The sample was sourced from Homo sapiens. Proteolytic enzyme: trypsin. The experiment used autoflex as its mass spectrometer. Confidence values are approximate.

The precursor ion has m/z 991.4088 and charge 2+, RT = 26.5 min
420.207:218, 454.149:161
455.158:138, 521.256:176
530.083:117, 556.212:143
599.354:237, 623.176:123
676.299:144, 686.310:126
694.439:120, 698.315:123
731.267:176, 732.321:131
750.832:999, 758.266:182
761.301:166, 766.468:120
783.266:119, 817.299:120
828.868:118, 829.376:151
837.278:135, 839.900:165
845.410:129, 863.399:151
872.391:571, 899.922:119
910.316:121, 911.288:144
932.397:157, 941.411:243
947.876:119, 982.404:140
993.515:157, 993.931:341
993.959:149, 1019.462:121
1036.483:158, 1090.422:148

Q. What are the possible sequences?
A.
* SC(triox)SGVEFSTSGHAYTDTGK 0.90

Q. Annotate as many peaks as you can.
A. y(14)++ (750.832), y(17)++ (872.391), y(4)+ (420.207), b(7)+ (758.266), y(5)+ (521.256), y(9)-NH3+ (932.397), y(16)++ 13C (829.376), y(17)-H2O++ (863.399), prec-H2O++ (982.404), y(13)++ (686.310), y(18)++ (947.876), y(16)++ (828.868)